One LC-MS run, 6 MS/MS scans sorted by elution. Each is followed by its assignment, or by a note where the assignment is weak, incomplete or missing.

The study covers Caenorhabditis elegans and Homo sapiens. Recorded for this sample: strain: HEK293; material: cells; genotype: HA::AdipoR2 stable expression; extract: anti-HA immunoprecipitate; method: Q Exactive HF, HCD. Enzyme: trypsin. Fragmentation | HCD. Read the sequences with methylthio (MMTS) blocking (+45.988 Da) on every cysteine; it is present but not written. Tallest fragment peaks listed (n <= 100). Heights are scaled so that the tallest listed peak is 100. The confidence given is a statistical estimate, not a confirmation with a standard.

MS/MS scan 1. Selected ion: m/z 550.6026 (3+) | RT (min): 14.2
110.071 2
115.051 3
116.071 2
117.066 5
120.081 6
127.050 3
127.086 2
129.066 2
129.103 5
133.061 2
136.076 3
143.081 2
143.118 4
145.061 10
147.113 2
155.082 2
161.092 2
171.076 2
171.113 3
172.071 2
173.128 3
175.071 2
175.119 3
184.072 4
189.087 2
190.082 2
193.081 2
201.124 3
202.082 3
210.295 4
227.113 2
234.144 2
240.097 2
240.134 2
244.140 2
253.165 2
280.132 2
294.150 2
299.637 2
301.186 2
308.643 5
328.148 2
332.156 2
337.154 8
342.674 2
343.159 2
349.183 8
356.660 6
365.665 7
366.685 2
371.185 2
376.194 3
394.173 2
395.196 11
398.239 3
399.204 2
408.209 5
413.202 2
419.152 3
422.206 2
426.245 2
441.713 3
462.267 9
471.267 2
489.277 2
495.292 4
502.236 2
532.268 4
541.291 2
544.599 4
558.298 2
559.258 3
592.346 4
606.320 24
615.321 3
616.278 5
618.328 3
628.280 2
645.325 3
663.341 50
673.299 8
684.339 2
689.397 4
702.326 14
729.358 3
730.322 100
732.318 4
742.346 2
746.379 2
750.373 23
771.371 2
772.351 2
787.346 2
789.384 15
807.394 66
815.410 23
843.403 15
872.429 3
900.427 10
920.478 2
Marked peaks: nothing assigned
Peptide: no peptide assigned

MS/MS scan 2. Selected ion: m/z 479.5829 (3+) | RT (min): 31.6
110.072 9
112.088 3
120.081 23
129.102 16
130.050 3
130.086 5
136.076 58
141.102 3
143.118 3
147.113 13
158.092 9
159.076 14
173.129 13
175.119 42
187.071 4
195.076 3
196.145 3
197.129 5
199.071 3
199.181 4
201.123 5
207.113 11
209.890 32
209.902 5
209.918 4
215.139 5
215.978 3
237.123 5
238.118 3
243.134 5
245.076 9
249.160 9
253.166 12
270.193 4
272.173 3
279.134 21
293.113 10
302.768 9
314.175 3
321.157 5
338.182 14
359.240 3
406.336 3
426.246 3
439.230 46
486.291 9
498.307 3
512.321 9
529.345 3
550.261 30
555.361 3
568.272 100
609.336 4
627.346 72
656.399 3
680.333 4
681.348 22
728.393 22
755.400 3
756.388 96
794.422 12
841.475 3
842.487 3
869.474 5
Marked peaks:
568.27	y4
756.39	b6
627.35	b5
136.08	immonium Y
439.23	y3
175.12	y1
550.26	y4-H2O
728.39	a6
338.18	y2
158.09	y1-NH3
869.47	b7
321.16	y2-NH3
243.13	int(LE)
215.14	int(LE-CO)
270.19	int(RL)
609.34	b5-H2O
841.48	a7
498.31	int(RLEV)
314.18	b5^2
112.09	immonium R-NH3
Peptide: T(+27.99)RLEVEIETYR, 0.50; alternatively (+27.99)-TRLEVEIETYR, 0.35
Too few site-determining ions to place the modification firmly.

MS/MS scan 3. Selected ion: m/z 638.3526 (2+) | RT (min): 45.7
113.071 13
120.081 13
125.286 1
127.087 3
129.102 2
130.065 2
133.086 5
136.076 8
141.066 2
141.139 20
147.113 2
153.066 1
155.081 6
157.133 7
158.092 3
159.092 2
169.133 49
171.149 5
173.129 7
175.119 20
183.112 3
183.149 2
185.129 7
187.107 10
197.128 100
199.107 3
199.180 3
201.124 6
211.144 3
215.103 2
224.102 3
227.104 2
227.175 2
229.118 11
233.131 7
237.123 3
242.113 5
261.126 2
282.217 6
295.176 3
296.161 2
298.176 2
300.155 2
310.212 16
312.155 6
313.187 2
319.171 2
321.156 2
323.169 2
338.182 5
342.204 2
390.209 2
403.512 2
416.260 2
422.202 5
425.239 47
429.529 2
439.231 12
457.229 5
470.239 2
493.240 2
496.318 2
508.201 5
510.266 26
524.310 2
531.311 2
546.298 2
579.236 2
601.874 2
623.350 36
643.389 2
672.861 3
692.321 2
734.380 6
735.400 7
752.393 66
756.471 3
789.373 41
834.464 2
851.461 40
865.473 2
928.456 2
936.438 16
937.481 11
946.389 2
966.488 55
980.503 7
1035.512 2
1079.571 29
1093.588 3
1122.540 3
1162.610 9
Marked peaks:
752.39	y6
623.35	y5
510.27	y4
175.12	y1
439.23	y3
1162.61	y10
136.08	immonium Y
980.50	y8
734.38	y6-H2O
338.18	y2
422.20	y3-NH3
183.11	b2
158.09	y1-NH3
1093.59	y9
524.31	b5
321.16	y2-NH3
493.24	y4-NH3
865.47	y7
342.20	int(LDI)
Peptide: LS(-18.01)LDIEIATYR, 0.80; alternatively LSLD(-18.01)IEIATYR, 0.10
Too few site-determining ions to place the modification firmly.

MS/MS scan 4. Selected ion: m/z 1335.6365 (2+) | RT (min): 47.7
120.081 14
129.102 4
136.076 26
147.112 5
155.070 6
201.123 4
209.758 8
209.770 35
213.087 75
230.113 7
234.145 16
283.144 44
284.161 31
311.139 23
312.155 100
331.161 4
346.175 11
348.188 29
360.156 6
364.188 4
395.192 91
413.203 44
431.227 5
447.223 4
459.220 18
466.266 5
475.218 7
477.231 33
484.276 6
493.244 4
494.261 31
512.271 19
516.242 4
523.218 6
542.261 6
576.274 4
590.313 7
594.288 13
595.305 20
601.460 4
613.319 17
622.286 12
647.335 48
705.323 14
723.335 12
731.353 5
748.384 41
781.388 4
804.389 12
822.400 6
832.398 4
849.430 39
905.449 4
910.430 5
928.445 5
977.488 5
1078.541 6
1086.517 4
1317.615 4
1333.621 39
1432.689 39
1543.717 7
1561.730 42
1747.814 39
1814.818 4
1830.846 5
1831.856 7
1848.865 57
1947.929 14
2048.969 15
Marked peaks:
312.16	int(PDV)
213.09	int(PD)
1848.87	y17
647.34	y6
283.14	a2
413.20	int(PDVT)
1561.73	y15
748.38	y7
1333.62	y13
849.43	y8
1432.69	y14
1747.81	y16
477.23	y4
348.19	y3
136.08	immonium Y
311.14	b2
512.27	int(PDVTV)
459.22	y4-H2O
613.32	int(PDVTVT)
234.15	y2
2048.97	y19
1947.93	y18
120.08	immonium F
705.32	b6-H2O
594.29	a5
804.39	b7-H2O
622.29	b5
723.34	b6
230.11	int(TQ)
1831.86	y17-H2O 13C
590.31	y5
1543.72	y15-H2O
360.16	int(FPD)
1078.54	y10
822.40	b7
523.22	b4
977.49	y9
1830.85	y17-H2O
147.11	y1
731.35	y7-NH3
832.40	y8-NH3
201.12	int(VT)
516.24	int(VTWE)
129.10	y1-H2O
331.16	y3-NH3
Peptide: YFPDVTVTWEVD(-18.01)GTTQTTGIENSK, 0.65; alternatively YFPDVTVTWEVDGT(-18.01)TQTTGIENSK, 0.20
Too few site-determining ions to place the modification firmly.

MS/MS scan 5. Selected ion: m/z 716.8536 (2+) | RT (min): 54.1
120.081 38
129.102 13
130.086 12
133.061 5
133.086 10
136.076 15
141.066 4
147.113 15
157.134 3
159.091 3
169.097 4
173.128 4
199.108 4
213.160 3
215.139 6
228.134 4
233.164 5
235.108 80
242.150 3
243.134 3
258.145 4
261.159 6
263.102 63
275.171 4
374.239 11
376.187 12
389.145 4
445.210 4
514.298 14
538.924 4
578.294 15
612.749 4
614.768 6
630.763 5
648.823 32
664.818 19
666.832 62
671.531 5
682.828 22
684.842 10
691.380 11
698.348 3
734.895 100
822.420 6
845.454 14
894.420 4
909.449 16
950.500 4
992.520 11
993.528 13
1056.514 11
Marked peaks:
235.11	a2
263.10	b2
120.08	immonium F
909.45	y8
147.11	y1
578.29	y5
514.30	y5-CH4SO
845.45	y8-CH4SO
993.53	y9-CH4SO 13C
129.10	y1-H2O
130.09	y1-NH3
376.19	b3
374.24	y3
1056.51	y9
691.38	y6
992.52	y9-CH4SO
822.42	y7
261.16	int(FI)
233.16	int(FI-CO)
228.13	int(VQ)
275.17	y2
258.15	y2-NH3
Peptide: DFIFSMLGM(+15.99)VQK as its M+1 isotope, 0.99
Mods: oxidation on M9 | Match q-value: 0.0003

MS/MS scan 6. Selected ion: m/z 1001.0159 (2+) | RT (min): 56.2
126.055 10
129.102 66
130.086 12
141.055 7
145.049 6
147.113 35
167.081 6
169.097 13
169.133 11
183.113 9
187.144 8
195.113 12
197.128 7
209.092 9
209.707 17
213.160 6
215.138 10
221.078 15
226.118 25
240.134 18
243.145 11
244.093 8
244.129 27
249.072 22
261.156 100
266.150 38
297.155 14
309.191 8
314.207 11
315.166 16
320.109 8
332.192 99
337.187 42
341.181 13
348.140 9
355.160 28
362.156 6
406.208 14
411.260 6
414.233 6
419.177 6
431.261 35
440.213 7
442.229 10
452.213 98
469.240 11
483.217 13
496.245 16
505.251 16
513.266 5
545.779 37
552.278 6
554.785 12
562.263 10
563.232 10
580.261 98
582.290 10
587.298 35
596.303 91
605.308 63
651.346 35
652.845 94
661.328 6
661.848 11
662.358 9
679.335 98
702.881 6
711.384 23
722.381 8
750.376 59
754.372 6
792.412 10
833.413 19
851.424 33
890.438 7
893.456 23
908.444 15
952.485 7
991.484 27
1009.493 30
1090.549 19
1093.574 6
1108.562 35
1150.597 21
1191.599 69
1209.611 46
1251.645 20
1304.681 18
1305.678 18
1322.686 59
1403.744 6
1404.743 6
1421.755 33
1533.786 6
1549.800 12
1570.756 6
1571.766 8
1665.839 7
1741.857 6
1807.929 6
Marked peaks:
261.16	y2
332.19	y3
679.34	b7
452.21	b5
580.26	y5
652.85	y13-H2O^2
1191.60	b13-H2O
129.10	y1-H2O
750.38	b8
1322.69	b14
1209.61	b13
337.19	b4
266.15	b3
431.26	y4
147.11	y1
1108.56	b12
651.35	a7
1421.76	b15
851.42	b9
1009.49	b11
355.16	int(PAAD)
991.48	b11-H2O
244.13	y2-NH3
893.46	y8
711.38	y14^2
249.07	int(VC)
1150.60	y11
1251.65	y12
1090.55	b12-H2O
833.41	b9-H2O
1305.68	b14-NH3
1304.68	b14-H2O
240.13	int(PAA)
315.17	y3-NH3
221.08	int(VC-CO)
908.44	b10
483.22	int(PAADQ)
169.10	int(PA)
195.11	b2
130.09	y1-NH3
1549.80	y15
314.21	int(VTI)
661.85	y13^2
243.15	y2-H2O
582.29	int(PAADQV)
562.26	b6-H2O
215.14	int(TI)
792.41	y7
563.23	y5-NH3
348.14	int(VCV)
1571.77	b16 13C
722.38	a8
309.19	a4
320.11	int(CVA)
244.09	int(DQ)
187.14	int(TI-CO)
890.44	b10-H2O
952.49	y19^2
197.13	int(TI-H2O)
1404.74	b15-NH3
1093.57	y10
1403.74	b15-H2O
661.33	b7-H2O
414.23	y4-NH3
419.18	int(VCVA)
362.16	int(IVC)
213.16	int(IV)
1570.76	b16
Peptide: PPAADQVATGTVTIVCVANK, 0.90
Mods: only the fixed ones | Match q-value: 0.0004 | Cleavage: one end was not made by the enzyme